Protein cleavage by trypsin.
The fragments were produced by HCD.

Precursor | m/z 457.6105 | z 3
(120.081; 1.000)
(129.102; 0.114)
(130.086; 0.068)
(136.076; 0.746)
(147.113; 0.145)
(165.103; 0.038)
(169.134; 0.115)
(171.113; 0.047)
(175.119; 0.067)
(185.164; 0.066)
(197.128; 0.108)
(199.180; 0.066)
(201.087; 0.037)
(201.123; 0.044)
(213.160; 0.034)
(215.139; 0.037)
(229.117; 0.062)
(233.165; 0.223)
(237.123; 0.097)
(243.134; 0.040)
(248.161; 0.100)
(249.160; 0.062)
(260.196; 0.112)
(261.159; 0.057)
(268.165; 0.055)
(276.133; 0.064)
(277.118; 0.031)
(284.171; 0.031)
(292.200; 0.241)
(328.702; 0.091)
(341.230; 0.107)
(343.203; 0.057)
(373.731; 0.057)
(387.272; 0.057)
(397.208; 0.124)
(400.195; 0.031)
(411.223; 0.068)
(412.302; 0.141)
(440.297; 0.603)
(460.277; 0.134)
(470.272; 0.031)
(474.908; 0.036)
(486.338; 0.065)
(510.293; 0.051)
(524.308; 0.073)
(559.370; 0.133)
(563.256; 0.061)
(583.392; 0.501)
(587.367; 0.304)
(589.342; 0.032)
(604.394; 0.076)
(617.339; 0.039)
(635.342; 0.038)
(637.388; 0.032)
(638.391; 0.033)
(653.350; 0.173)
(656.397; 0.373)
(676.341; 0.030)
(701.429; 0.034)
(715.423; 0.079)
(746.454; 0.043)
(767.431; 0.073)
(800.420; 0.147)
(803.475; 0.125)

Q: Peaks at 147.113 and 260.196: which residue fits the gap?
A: The difference is 113.083, which corresponds to leucine or isoleucine (L/I), residue mass 113.084.

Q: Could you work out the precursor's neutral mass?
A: 1369.810 Da. Working: subtract the proton mass 1.00728 from the m/z, then multiply by 3.

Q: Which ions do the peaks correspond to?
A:
147.113	y1 +K
260.196	y2 +L
460.277	y4 +AE
656.397	y6 +PV
328.702	y6 2+
341.230	b3 +RAL
440.297	b4 +V
587.367	b5 +F
715.423	b6 +Q
129.102	y1-H2O
130.086	y1-NH3
638.391	y6-H2O
767.431	y7-NH3
412.302	a4
559.370	a5
268.165	internal PVA
397.208	internal PVAE
510.293	internal PVAEL
120.081	imm(F)

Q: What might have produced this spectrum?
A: {"RALVFQPVAELK": "confident"}

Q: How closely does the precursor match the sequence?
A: +1.1 ppm, based on a calculated m/z of 457.6100.